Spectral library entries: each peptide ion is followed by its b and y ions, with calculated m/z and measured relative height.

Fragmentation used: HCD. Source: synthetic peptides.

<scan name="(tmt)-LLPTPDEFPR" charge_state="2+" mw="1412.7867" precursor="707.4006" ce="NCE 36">
<mz>175.119 272.172 343.254 419.240 456.338 548.283 654.439 760.362 861.410 866.518 958.463 995.561 1071.547</mz>
<int>40 250 989 999 929 619 270 140 30 400 939 320 350</int>
<ion>"y1" "y2" "b1" "y3" "b2" "y4" "b4" "y6" "y7" "b6" "y8" "b7" "y9"</ion>
</scan>

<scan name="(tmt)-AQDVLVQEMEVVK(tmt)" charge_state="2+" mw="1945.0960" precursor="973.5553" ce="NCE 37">
<mz>301.207 376.276 429.266 475.344 544.293 574.413 643.361 703.455 756.445 834.496 855.514 963.538 983.572 1091.597 1112.615 1190.665 1243.655 1303.749 1372.698 1402.818 1471.766 1517.845 1570.835 1645.903</mz>
<int>220 649 150 310 999 200 529 120 669 160 420 130 170 190 170 150 80 100 160 80 80 30 50 20</int>
<ion>"b1" "y1" "b2" "y2" "b3" "y3" "b4" "y4" "b5" "y5" "b6" "y6" "b7" "y7" "b8" "y8" "b9" "y9" "b10" "y10" "b11" "y11" "b12" "y12"</ion>
</scan>

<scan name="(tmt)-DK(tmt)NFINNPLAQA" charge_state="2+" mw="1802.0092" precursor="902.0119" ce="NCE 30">
<mz>218.114 289.151 345.197 499.287 595.850 652.872 701.398 702.455 757.940 793.459 816.498 857.488 963.566 1076.651 1190.693 1304.736 1514.873 1585.910</mz>
<int>50 40 50 150 140 999 360 10 749 559 20 260 50 60 80 170 20 30</int>
<ion>"y2" "y3" "b1" "y5" "b6 2+" "b7 2+" "b8 2+" "b2" "b9 2+" "b10 2+" "b3" "b11 2+" "b4" "b5" "b6" "b7" "b9" "b10"</ion>
</scan>

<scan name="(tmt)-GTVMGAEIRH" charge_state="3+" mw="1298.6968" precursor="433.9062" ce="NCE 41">
<mz>156.077 213.135 287.192 312.178 313.174 341.685 388.239 425.262 487.308 554.305 618.348 625.342 675.370 682.363 813.404</mz>
<int>350 10 170 60 20 10 999 210 699 120 100 50 120 240 50</int>
<ion>"y1" "y3 2+" "b1" "y2" "y5 2+" "y6 2+" "b2" "y3" "b3" "y4" "b4" "y5" "b5" "y6" "y7"</ion>
</scan>

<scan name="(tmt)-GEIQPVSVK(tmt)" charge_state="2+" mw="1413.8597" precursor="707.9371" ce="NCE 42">
<mz>287.192 376.276 416.234 475.344 529.318 562.376 657.377 661.445 754.430 758.497 853.498 886.556 940.530 999.640 1039.599</mz>
<int>170 480 999 160 470 390 639 80 70 490 90 50 70 20 20</int>
<ion>"b1" "y1" "b2" "y2" "b3" "y3" "b4" "y4" "b5" "y5" "b6" "y6" "b7" "y7" "b8"</ion>
</scan>

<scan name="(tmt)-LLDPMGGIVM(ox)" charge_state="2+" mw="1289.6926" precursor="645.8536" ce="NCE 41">
<mz>166.053 265.122 343.254 456.338 571.365 668.418 799.459 856.480 913.501 1026.586</mz>
<int>470 230 180 140 999 180 90 160 549 60</int>
<ion>"y1" "y2" "b1" "b2" "b3" "b4" "b5" "b6" "b7" "b8"</ion>
</scan>

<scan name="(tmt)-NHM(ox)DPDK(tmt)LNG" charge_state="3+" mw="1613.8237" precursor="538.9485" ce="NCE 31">
<mz>190.082 241.140 314.657 344.213 372.171 436.756 478.211 481.272 628.307 656.840 660.424 743.334 775.451 872.504 987.531</mz>
<int>40 200 210 90 999 210 140 380 30 60 170 200 110 779 140</int>
<ion>"y2" "b2 2+" "b3 2+" "b1" "b4 2+" "y6 2+" "b6 2+" "b2" "b3" "b7 2+" "y4" "b4" "y5" "y6" "y7"</ion>
</scan>

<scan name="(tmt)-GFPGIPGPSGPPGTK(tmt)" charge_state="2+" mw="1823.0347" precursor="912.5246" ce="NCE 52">
<mz>287.192 376.276 434.260 477.323 531.313 534.345 588.334 631.398 701.418 728.450 785.472</mz>
<int>999 140 639 50 80 70 260 170 20 60 30</int>
<ion>"b1" "y1" "b2" "y2" "b3" "y3" "b4" "y4" "b5" "y5" "y6"</ion>
</scan>

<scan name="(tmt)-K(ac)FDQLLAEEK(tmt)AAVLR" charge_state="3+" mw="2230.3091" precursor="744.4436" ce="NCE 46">
<mz>175.119 288.203 331.689 387.271 395.718 400.276 443.805 452.260 458.309 508.327 529.346 547.344 662.371 790.430 851.993 886.604 887.511 903.514 916.528 1015.646 1016.598 1087.635 1144.689 1215.726 1328.810 1345.720</mz>
<int>899 100 130 60 30 859 70 40 80 40 150 270 999 779 50 70 40 290 30 80 120 60 50 150 110 50</int>
<ion>"y1" "y2" "b3 2+" "y3" "b4 2+" "b1" "y6 2+" "b5 2+" "y4" "y7 2+" "y5" "b2" "b3" "b4" "b10 2+" "y6" "b11 2+" "b5" "y14 2+" "y7" "b6" "b7" "y8" "y9" "y10" "b9"</ion>
</scan>